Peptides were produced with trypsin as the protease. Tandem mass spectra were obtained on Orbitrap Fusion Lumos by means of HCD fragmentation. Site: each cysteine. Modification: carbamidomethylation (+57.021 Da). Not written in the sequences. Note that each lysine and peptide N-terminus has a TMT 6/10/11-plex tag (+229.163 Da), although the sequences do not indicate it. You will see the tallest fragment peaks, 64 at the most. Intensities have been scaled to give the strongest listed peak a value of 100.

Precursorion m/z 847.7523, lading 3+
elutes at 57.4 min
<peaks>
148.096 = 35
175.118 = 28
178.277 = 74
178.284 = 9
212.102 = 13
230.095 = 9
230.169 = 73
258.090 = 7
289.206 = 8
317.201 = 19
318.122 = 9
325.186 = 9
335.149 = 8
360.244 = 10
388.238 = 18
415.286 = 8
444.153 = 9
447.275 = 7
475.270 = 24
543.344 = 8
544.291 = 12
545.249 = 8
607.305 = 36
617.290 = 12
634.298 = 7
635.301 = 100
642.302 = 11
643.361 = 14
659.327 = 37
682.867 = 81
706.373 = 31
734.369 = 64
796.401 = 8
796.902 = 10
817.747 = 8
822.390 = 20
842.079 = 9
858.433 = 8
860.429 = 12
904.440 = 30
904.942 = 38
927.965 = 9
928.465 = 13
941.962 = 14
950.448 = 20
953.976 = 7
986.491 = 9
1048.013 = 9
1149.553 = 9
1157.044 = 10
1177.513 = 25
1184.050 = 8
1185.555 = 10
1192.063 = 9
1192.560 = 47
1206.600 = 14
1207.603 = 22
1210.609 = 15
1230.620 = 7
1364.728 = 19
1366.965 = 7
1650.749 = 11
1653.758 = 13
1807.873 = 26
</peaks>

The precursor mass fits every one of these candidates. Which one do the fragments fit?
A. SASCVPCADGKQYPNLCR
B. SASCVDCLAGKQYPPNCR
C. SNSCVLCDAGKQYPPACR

Choice A (SASCVPCADGKQYPNLCR).

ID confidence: 0.99
Assignments: 175.118 is y1, 212.102 is internal PN, 230.095 is internal PC-CO, 230.169 is cleaved tag, 258.090 is internal PC, 289.206 is a1, 317.201 is b1, 318.122 is y2-NH3, 325.186 is internal PNL, 335.149 is y2, 360.244 is a2, 388.238 is b2, 415.286 is internal GK, 444.153 is internal PCAD, 447.275 is a3, 475.270 is b3, 543.344 is internal GKQ, 545.249 is y4-NH3, 607.305 is a4, 617.290 is b4-H2O, 635.301 is b4, 642.302 is y5-NH3, 659.327 is y5, 682.867 is y9^2+, 706.373 is a5, 734.369 is b5, 796.401 is b11^2+, 796.902 is b11^2+ 13C, 822.390 is y6, 842.079 is precursor-NH3^3+, 858.433 is internal PCADGK, 860.429 is b12^2+, 904.440 is y13^2+, 904.942 is y13^2+ 13C, 941.962 is b13^2+, 950.448 is y7, 953.976 is y14^2+, 1177.513 is b9, 1364.728 is y9, 1807.873 is y13